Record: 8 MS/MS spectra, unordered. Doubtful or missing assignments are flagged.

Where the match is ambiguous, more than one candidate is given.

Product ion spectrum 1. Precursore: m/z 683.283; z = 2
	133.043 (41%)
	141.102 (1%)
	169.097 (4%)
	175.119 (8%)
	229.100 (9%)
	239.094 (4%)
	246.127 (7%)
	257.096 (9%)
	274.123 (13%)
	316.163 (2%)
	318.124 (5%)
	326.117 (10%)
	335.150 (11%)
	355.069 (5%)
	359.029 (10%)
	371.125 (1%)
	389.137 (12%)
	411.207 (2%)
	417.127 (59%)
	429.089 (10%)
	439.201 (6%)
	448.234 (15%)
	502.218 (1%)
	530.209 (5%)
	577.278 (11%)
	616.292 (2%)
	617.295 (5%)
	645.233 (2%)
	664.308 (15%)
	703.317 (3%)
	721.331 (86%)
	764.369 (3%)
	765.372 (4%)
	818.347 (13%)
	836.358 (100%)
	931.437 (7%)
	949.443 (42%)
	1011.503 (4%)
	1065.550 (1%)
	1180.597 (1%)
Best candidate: C[Pyro-carbamidomethyl]LC[Carbamidomethyl]LDGSELC[Carbamidomethyl]R
Posterior probability: 75%
Assigned peaks:
	133.043 (41%) <immonium C(cam)>
	141.102 (1%) <?>
	169.097 (4%) <?>
	175.119 (8%) <y1+>
	229.100 (9%) <a2+>
	239.094 (4%) <?>
	246.127 (7%) <int. LC[Carbamidomethyl]-CO>
	257.096 (9%) <b2+>
	274.123 (13%) <int. LC[Carbamidomethyl]>
	316.163 (2%) <?>
	318.124 (5%) <y2-NH3+>
	326.117 (10%) <?>
	335.150 (11%) <y2+>
	355.069 (5%) <?>
	359.029 (10%) <?>
	371.125 (1%) <?>
	389.137 (12%) <?>
	411.207 (2%) <?>
	417.127 (59%) <b3+>
	429.089 (10%) <?>
	439.201 (6%) <?>
	448.234 (15%) <y3+>
	502.218 (1%) <a4+>
	530.209 (5%) <b4+>
	577.278 (11%) <y4+>
	616.292 (2%) <?>
	617.295 (5%) <?>
	645.233 (2%) <b5+>
	664.308 (15%) <y5+>
	703.317 (3%) <y6-H2O+>
	721.331 (86%) <y6+>
	764.369 (3%) <?>
	765.372 (4%) <?>
	818.347 (13%) <y7-H2O+>
	836.358 (100%) <y7+>
	931.437 (7%) <y8-H2O+>
	949.443 (42%) <y8+>
	1011.503 (4%) <?>
	1065.550 (1%) <?>
	1180.597 (1%) <?>

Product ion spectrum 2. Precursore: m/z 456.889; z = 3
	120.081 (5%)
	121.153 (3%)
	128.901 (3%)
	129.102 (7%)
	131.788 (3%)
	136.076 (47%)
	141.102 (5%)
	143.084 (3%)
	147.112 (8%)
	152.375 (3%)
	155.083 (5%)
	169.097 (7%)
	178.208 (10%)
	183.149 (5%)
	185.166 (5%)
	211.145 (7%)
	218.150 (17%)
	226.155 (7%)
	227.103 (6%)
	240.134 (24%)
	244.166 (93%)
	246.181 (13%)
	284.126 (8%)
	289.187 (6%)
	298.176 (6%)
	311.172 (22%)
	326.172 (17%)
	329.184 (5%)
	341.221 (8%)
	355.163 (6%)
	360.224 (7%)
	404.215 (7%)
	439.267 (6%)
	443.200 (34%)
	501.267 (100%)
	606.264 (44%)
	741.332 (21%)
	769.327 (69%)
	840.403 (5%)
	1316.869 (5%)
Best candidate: N[Deamidated]RGNYYVPGEAK
Posterior probability: 60%
Alternative assignments: NRGN[Deamidated]YYVPGEAK - 35%
The site of the modification is ambiguous.
Assigned peaks, assuming the first:
	120.081 (5%) <?>
	121.153 (3%) <?>
	128.901 (3%) <?>
	129.102 (7%) <y1-H2O+>
	131.788 (3%) <?>
	136.076 (47%) <immonium Y>
	141.102 (5%) <?>
	143.084 (3%) <?>
	147.112 (8%) <y1+>
	152.375 (3%) <?>
	155.083 (5%) <int. PG>
	169.097 (7%) <?>
	178.208 (10%) <?>
	183.149 (5%) <?>
	185.166 (5%) <?>
	211.145 (7%) <?>
	218.150 (17%) <y2+>
	226.155 (7%) <?>
	227.103 (6%) <?>
	240.134 (24%) <?>
	244.166 (93%) <?>
	246.181 (13%) <?>
	284.126 (8%) <int. PGE>
	289.187 (6%) <?>
	298.176 (6%) <?>
	311.172 (22%) <?>
	326.172 (17%) <?>
	329.184 (5%) <y3-H2O+>
	341.221 (8%) <?>
	355.163 (6%) <int. PGEA>
	360.224 (7%) <?>
	404.215 (7%) <y4+>
	439.267 (6%) <?>
	443.200 (34%) <b4+>
	501.267 (100%) <y5+>
	606.264 (44%) <b5+>
	741.332 (21%) <a6+>
	769.327 (69%) <b6+>
	840.403 (5%) <?>
	1316.869 (5%) <?>

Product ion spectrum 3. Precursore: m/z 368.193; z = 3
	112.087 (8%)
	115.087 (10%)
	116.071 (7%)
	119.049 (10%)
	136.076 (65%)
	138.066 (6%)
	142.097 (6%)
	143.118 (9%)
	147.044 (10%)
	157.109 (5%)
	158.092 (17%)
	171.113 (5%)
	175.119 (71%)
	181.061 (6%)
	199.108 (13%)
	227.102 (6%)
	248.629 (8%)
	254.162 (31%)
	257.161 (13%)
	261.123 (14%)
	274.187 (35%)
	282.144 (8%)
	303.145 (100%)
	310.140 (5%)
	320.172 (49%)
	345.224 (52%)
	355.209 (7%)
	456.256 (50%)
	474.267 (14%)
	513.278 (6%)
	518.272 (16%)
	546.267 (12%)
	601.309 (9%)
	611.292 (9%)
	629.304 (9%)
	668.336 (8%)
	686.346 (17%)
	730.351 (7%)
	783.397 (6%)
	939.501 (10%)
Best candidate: YRPET[Dehydrated]EAVR
Posterior probability: 90%
Modifications: dehydration on T5
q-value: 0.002
Assigned peaks:
	112.087 (8%) <immonium R-NH3>
	115.087 (10%) <?>
	116.071 (7%) <?>
	119.049 (10%) <?>
	136.076 (65%) <immonium Y>
	138.066 (6%) <?>
	142.097 (6%) <?>
	143.118 (9%) <int. AV-CO>
	147.044 (10%) <?>
	157.109 (5%) <y1-H2O+>
	158.092 (17%) <y1-NH3+>
	171.113 (5%) <int. AV>
	175.119 (71%) <y1+>
	181.061 (6%) <?>
	199.108 (13%) <int. PE-CO>
	227.102 (6%) <int. PE>
	248.629 (8%) <?>
	254.162 (31%) <int. RP>
	257.161 (13%) <y2-NH3+>
	261.123 (14%) <?>
	274.187 (35%) <y2+>
	282.144 (8%) <?>
	303.145 (100%) <b2-NH3+>
	310.140 (5%) <int. PET[Dehydrated]>
	320.172 (49%) <b2+>
	345.224 (52%) <y3+>
	355.209 (7%) <?>
	456.256 (50%) <y4-H2O+>
	474.267 (14%) <y4+>
	513.278 (6%) <?>
	518.272 (16%) <a4+>
	546.267 (12%) <b4+>
	601.309 (9%) <a5+>
	611.292 (9%) <b5-H2O+>
	629.304 (9%) <b5+>
	668.336 (8%) <y6-H2O+>
	686.346 (17%) <y6+>
	730.351 (7%) <?>
	783.397 (6%) <y7+>
	939.501 (10%) <y8+>

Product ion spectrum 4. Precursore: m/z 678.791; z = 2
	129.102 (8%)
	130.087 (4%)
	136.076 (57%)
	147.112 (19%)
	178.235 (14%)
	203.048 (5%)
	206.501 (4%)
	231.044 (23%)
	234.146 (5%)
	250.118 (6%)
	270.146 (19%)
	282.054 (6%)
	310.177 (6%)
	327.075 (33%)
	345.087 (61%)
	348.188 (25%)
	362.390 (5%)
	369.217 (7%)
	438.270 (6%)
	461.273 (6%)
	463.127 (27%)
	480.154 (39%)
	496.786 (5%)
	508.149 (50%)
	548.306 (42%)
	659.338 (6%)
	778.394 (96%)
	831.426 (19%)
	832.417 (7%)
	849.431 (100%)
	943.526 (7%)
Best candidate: C[Pyro-carbamidomethyl]SNYATESLNSK
Posterior probability: 75%
Assigned peaks:
	129.102 (8%) <y1-H2O+>
	130.087 (4%) <y1-NH3+>
	136.076 (57%) <immonium Y>
	147.112 (19%) <y1+>
	178.235 (14%) <?>
	203.048 (5%) <a2+>
	206.501 (4%) <?>
	231.044 (23%) <b2+>
	234.146 (5%) <y2+>
	250.118 (6%) <?>
	270.146 (19%) <?>
	282.054 (6%) <?>
	310.177 (6%) <?>
	327.075 (33%) <b3-H2O+>
	345.087 (61%) <b3+>
	348.188 (25%) <y3+>
	362.390 (5%) <?>
	369.217 (7%) <?>
	438.270 (6%) <?>
	461.273 (6%) <y4+>
	463.127 (27%) <?>
	480.154 (39%) <a4+>
	496.786 (5%) <?>
	508.149 (50%) <b4+>
	548.306 (42%) <y5+>
	659.338 (6%) <y6-H2O+>
	778.394 (96%) <y7+>
	831.426 (19%) <y8-H2O+>
	832.417 (7%) <y8-NH3+>
	849.431 (100%) <y8+>
	943.526 (7%) <?>

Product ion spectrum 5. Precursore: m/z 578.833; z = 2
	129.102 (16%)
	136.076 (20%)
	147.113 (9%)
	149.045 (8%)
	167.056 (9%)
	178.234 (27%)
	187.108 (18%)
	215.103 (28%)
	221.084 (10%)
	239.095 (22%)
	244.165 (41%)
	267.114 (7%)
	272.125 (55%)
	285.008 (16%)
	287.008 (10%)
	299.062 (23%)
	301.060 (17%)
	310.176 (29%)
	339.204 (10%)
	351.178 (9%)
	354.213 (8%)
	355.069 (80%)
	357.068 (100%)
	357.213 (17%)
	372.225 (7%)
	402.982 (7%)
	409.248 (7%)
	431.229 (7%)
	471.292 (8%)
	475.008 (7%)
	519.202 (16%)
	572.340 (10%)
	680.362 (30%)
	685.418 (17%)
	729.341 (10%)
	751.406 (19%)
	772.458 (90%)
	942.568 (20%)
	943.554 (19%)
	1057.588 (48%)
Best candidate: VN[Deamidated]GLSLTVQPK
Posterior probability: 99%
Modifications: deamidation on N2
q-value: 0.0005
Assigned peaks:
	129.102 (16%) <y1-H2O+>
	136.076 (20%) <?>
	147.113 (9%) <y1+>
	149.045 (8%) <?>
	167.056 (9%) <?>
	178.234 (27%) <?>
	187.108 (18%) <a2+>
	215.103 (28%) <b2+>
	221.084 (10%) <?>
	239.095 (22%) <?>
	244.165 (41%) <y2+>
	267.114 (7%) <?>
	272.125 (55%) <b3+>
	285.008 (16%) <?>
	287.008 (10%) <?>
	299.062 (23%) <?>
	301.060 (17%) <?>
	310.176 (29%) <?>
	339.204 (10%) <?>
	351.178 (9%) <?>
	354.213 (8%) <y3-H2O+>
	355.069 (80%) <?>
	357.068 (100%) <?>
	357.213 (17%) <?>
	372.225 (7%) <y3+>
	402.982 (7%) <?>
	409.248 (7%) <?>
	431.229 (7%) <?>
	471.292 (8%) <y4+>
	475.008 (7%) <?>
	519.202 (16%) <?>
	572.340 (10%) <y5+>
	680.362 (30%) <?>
	685.418 (17%) <y6+>
	729.341 (10%) <?>
	751.406 (19%) <?>
	772.458 (90%) <y7+>
	942.568 (20%) <y9+>
	943.554 (19%) <?>
	1057.588 (48%) <y10+>

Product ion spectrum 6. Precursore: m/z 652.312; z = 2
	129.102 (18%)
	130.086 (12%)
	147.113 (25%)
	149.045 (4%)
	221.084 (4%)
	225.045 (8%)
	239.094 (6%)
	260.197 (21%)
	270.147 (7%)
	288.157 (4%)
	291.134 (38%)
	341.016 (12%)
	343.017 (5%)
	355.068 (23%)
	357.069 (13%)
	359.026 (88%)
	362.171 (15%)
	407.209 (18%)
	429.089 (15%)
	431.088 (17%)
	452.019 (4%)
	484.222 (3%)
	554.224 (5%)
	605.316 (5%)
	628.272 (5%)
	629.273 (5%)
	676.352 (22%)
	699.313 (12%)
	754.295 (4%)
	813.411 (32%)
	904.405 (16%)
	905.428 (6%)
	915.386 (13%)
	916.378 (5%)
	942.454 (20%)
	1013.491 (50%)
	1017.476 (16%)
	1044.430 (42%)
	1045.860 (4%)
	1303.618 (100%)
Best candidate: [Formyl]-YVAEHATDELK
Posterior probability: 85%
Modifications: formylation on the N-terminus
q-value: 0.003
From protein: Protein disulfide-isomerase (LOC113501793, A0A7E5WEJ6)
Assigned peaks:
	129.102 (18%) <y1-H2O+>
	130.086 (12%) <y1-NH3+>
	147.113 (25%) <y1+>
	149.045 (4%) <?>
	221.084 (4%) <?>
	225.045 (8%) <?>
	239.094 (6%) <?>
	260.197 (21%) <y2+>
	270.147 (7%) <?>
	288.157 (4%) <?>
	291.134 (38%) <b2+>
	341.016 (12%) <?>
	343.017 (5%) <?>
	355.068 (23%) <?>
	357.069 (13%) <?>
	359.026 (88%) <?>
	362.171 (15%) <b3+>
	407.209 (18%) <y7++>
	429.089 (15%) <?>
	431.088 (17%) <?>
	452.019 (4%) <?>
	484.222 (3%) <?>
	554.224 (5%) <?>
	605.316 (5%) <y5+>
	628.272 (5%) <b5+>
	629.273 (5%) <?>
	676.352 (22%) <y6+>
	699.313 (12%) <b6+>
	754.295 (4%) <?>
	813.411 (32%) <y7+>
	904.405 (16%) <?>
	905.428 (6%) <?>
	915.386 (13%) <b8+>
	916.378 (5%) <?>
	942.454 (20%) <y8+>
	1013.491 (50%) <y9+>
	1017.476 (16%) <?>
	1044.430 (42%) <b9+>
	1045.860 (4%) <?>
	1303.618 (100%) <prec+>

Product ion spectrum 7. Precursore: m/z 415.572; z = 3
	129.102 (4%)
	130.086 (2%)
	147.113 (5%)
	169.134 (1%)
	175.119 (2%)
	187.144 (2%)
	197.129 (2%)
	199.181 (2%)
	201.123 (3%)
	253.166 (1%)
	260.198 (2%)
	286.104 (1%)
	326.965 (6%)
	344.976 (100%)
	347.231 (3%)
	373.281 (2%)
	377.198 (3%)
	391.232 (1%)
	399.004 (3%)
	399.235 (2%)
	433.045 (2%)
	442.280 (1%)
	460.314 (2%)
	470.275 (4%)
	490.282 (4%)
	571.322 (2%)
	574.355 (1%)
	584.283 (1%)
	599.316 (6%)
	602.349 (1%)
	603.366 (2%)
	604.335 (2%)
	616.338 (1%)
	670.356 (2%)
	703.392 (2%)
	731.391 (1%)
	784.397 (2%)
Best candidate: LREAEANLSLK as its M+1 isotope
Posterior probability: 99%
Modifications: none
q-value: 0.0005
Assigned peaks:
	129.102 (4%) <y1-H2O+>
	130.086 (2%) <y1-NH3+>
	147.113 (5%) <y1+>
	169.134 (1%) <?>
	175.119 (2%) <?>
	187.144 (2%) <?>
	197.129 (2%) <?>
	199.181 (2%) <?>
	201.123 (3%) <?>
	253.166 (1%) <b2-NH3+>
	260.198 (2%) <y2+>
	286.104 (1%) <?>
	326.965 (6%) <?>
	344.976 (100%) <?>
	347.231 (3%) <y3+>
	373.281 (2%) <?>
	377.198 (3%) <?>
	391.232 (1%) <?>
	399.004 (3%) <?>
	399.235 (2%) <b3+>
	433.045 (2%) <?>
	442.280 (1%) <a4+>
	460.314 (2%) <y4+>
	470.275 (4%) <b4+>
	490.282 (4%) <?>
	571.322 (2%) <a5+>
	574.355 (1%) <y5+>
	584.283 (1%) <?>
	599.316 (6%) <b5+>
	602.349 (1%) <?>
	603.366 (2%) <?>
	604.335 (2%) <?>
	616.338 (1%) <?>
	670.356 (2%) <b6+>
	703.392 (2%) <?>
	731.391 (1%) <?>
	784.397 (2%) <b7+>

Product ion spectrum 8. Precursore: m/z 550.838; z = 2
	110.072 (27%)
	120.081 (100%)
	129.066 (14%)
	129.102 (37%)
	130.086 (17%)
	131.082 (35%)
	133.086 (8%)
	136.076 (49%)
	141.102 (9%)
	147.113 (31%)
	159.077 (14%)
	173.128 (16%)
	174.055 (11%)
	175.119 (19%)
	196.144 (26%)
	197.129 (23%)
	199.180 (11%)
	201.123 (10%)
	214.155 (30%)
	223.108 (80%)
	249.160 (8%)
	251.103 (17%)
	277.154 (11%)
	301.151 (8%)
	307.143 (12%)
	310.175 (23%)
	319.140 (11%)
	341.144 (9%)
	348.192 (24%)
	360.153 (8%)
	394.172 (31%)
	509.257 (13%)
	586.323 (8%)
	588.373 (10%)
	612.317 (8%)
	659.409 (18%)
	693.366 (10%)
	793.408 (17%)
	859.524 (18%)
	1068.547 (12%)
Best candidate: QISLATQLVK
Posterior probability: 90%
Modifications: none
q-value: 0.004
Assigned peaks:
	110.072 (27%) <?>
	120.081 (100%) <?>
	129.066 (14%) <?>
	129.102 (37%) <y1-H2O+>
	130.086 (17%) <y1-NH3+>
	131.082 (35%) <?>
	133.086 (8%) <?>
	136.076 (49%) <?>
	141.102 (9%) <?>
	147.113 (31%) <y1+>
	159.077 (14%) <?>
	173.128 (16%) <?>
	174.055 (11%) <?>
	175.119 (19%) <?>
	196.144 (26%) <?>
	197.129 (23%) <?>
	199.180 (11%) <?>
	201.123 (10%) <?>
	214.155 (30%) <a2+>
	223.108 (80%) <?>
	249.160 (8%) <?>
	251.103 (17%) <?>
	277.154 (11%) <?>
	301.151 (8%) <?>
	307.143 (12%) <?>
	310.175 (23%) <?>
	319.140 (11%) <?>
	341.144 (9%) <?>
	348.192 (24%) <?>
	360.153 (8%) <?>
	394.172 (31%) <?>
	509.257 (13%) <?>
	586.323 (8%) <?>
	588.373 (10%) <y5+>
	612.317 (8%) <?>
	659.409 (18%) <y6+>
	693.366 (10%) <?>
	793.408 (17%) <?>
	859.524 (18%) <y8+>
	1068.547 (12%) <?>

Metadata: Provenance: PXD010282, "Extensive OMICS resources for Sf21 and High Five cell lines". Species listed for the study: Spodoptera frugiperda and Trichoplusia ni. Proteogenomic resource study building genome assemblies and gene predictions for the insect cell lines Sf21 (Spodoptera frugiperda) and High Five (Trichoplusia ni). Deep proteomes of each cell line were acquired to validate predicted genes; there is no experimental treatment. Proteins were digested with trypsin. Fragment m/z values are singly charged equivalents where a charge could be assigned, and as recorded otherwise.